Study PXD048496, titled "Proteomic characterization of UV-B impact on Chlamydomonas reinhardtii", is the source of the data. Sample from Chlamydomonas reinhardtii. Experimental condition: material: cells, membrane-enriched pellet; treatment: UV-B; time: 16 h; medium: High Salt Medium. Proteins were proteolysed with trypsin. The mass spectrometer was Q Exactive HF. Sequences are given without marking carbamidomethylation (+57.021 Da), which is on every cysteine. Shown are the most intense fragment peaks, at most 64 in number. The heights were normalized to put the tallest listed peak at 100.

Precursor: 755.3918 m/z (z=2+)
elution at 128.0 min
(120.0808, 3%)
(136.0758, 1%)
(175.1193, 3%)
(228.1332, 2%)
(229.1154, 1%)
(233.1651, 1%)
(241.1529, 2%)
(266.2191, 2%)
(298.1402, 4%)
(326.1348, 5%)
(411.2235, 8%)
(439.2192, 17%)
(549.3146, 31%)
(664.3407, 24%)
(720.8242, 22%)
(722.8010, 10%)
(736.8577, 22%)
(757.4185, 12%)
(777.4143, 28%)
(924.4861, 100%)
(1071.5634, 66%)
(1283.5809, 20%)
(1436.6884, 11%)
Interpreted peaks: 175.1193 y1 +R; 549.3146 y4 +NIF; 664.3407 y5 +D; 924.4861 y7 +FI; 1071.5634 y8 +F; 326.1348 b3 +(pyro)-QDV; 439.2192 b4 +L; 298.1402 a3; 411.2235 a4; 228.1332 int. NI; 120.0808 imm(F)
Peptide call: (pyro)-QDVLFFIDNIFR
Confidence: 0.99
Modifications: cyclisation to pyroglutamate on the N-terminus
Calculated monoisotopic mass: 1508.7664 Da
Intensity explained: 67%
Bond coverage: 6 of 11
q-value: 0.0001
Order not fixed by the main ion series: Q1-V3, F6-I7, N9-F11